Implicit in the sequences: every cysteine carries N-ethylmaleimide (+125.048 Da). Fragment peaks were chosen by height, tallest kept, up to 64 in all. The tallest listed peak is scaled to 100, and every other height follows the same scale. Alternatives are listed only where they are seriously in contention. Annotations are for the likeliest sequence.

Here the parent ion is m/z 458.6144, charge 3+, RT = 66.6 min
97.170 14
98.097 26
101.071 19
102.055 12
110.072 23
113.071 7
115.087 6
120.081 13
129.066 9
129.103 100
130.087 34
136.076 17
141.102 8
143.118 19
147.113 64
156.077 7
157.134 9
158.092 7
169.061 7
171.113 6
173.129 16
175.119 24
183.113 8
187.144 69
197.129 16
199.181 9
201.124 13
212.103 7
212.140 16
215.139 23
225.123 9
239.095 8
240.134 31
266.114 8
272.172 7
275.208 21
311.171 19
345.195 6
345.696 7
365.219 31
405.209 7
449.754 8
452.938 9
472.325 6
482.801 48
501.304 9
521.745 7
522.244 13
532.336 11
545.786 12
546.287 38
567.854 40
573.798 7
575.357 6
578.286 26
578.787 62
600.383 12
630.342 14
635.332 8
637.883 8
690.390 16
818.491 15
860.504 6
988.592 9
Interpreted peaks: 147.113 y1 +K, 275.208 y2 +K, 501.304 y4 +PE, 482.801 y8^2, 532.336 y9^2 +V, 567.854 y10^2 +A, 240.134 b2 +(+26.02)-VN, 311.171 b3 +A, 129.103 y1-H2O, 130.087 y1-NH3, 98.097 a1, 212.140 a2, 452.938 prec-NH3^3, 690.390 internal PRPIPE, 102.055 imm E
Sequence: (+26.02)-VNAVPRPIPEKK (favoured)

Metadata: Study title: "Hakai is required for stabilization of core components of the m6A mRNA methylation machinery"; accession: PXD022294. The sample was taken from Drosophila melanogaster. Conditions of this sample: strain: S2R+; material: cells; genotype: control knockdown (lacZ dsRNA). Protease for the digest: trypsin. Spectra were recorded on Q Exactive Plus using HCD fragmentation.